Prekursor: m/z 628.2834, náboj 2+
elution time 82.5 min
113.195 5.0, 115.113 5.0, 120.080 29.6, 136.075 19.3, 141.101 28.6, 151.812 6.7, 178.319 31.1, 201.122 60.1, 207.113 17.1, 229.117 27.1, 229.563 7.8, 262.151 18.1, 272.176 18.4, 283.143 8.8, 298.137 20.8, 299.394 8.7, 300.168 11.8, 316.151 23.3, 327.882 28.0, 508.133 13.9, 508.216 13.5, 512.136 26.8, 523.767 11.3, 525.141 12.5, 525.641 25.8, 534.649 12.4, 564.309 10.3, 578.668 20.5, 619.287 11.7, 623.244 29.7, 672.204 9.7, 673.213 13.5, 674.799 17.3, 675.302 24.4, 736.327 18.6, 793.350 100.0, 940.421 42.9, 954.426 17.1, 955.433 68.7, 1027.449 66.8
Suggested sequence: DLSFGIDMDSR (confidence 99%)
PTMs: none | Molecular formula: C52H82N14O20S | Share of listed intensity explained: 48% | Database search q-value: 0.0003 | Neutral mass: 1254.552 Da | Order not shown by the fragments: D1-L2, M8-D9, S10-R11
Ion assignments: 120.080 = immonium F, 201.122 = a2, 229.117 = b2, 262.151 = y2, 298.137 = b3-H2O, 316.151 = b3, 508.216 = y4, 623.244 = y5, 736.327 = y6, 793.350 = y7, 940.421 = y8, 1027.449 = y9

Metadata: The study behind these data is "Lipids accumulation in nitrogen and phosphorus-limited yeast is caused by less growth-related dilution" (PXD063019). Organisms in this study: Yarrowia lipolytica and Rhodotorula toruloides. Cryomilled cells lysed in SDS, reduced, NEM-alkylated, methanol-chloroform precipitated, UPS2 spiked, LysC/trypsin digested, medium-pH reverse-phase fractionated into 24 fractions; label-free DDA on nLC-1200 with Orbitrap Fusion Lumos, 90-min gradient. Conditions of this sample: strain: IFO0880; material: cells; method: label-free data-dependent acquisition, Orbitrap Fusion Lumos. Proteins were proteolysed with trypsin. Acquired with HCD fragmentation.